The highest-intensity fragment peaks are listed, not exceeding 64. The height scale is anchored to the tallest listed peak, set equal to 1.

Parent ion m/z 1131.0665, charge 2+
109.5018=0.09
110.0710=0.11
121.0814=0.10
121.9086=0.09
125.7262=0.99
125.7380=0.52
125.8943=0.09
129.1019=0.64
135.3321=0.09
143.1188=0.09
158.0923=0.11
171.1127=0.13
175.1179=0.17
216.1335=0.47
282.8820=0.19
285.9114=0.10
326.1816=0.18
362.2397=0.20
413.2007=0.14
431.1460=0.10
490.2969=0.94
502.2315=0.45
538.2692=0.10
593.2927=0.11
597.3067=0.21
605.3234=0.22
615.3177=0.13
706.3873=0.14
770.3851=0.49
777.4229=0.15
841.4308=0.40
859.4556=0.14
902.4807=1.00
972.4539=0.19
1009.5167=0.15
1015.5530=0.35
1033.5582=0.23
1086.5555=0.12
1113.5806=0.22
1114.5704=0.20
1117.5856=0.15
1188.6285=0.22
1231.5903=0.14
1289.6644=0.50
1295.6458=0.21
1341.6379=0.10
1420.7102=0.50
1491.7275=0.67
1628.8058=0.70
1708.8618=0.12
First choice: GLM(+15.99)TTIHAMTASQPTVDGASKK
Posterior probability: 0.75
Observed mass: 2260.118 Da
Peak labels: y3 +SKK = 362.2397, y5 +GA = 490.2969, y6 +D = 605.3234, y9 +PTV = 902.4807, y11 +SQ = 1117.5856, y12 +A = 1188.6285, y13 +T = 1289.6644, y14 +M = 1420.7102, y15 +A = 1491.7275, y16 +H = 1628.8058, b2 +GL = 171.1127, b7 = 770.3851, b8 +A = 841.4308, b9 +M = 972.4539, b12 +TAS = 1231.5903, y1-H2O = 129.1019, b5-H2O = 502.2315, b6-H2O = 615.3177, b7-CH4SO = 706.3873, b8-CH4SO = 777.4229, b10-CH4SO = 1009.5167, b13-CH4SO = 1295.6458, b13-H2O = 1341.6379, a2 = 143.1188, int SK = 216.1335, int PTVD = 413.2007, immonium H = 110.0710

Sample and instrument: The specimen is from Prorocentrum donghaiense. The sample: material: cells (field phytoplankton); setting: coastal sea, dinoflagellate bloom area; extract: tryptic peptides, high-pH reversed-phase fraction. The digestion used trypsin. Data were collected with HCD fragmentation on Q Exactive HF.